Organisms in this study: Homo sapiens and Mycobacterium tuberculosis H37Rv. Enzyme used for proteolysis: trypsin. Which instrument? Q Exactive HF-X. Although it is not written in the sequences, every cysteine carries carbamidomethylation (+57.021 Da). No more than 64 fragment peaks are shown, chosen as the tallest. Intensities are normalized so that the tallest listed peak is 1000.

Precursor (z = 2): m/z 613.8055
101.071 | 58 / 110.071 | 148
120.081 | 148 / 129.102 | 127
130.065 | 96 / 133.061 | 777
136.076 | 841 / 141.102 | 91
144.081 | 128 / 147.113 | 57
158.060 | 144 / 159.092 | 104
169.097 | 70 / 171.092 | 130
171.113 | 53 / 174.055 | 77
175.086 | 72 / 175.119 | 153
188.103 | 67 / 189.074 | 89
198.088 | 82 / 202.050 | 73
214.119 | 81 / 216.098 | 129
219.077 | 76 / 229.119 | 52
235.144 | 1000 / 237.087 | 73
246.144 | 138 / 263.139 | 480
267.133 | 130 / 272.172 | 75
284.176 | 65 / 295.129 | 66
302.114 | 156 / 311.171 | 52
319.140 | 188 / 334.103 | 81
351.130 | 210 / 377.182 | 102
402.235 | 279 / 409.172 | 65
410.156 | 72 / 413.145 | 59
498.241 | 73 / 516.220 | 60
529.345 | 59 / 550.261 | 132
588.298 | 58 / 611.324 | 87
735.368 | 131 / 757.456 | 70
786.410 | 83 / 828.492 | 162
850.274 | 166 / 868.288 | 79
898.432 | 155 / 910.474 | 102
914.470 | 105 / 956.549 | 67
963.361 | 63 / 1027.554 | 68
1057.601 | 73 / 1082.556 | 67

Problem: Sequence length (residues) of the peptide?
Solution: Length: 11 residues.

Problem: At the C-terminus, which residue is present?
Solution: Residue: lysine (K).

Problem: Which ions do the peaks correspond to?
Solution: [(136.08, "immonium Y"), (402.24, "y4"), (898.43, "y8"), (120.08, "immonium F"), (735.37, "y7"), (216.10, "b2"), (129.10, "y1-H2O"), (198.09, "b2-H2O"), (188.10, "a2"), (588.30, "y6"), (147.11, "y1"), (311.17, "b3-H2O")]

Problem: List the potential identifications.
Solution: NTLYFADPTGK
ID confidence: 0.99
Probably mixed in: APTQAEVAAVLR, charge 2, m/z 613.35; its peaks: b2 169.10, y1 175.12, y5 529.35, y7 757.46, y8 828.49, y9 956.55, y10 1057.60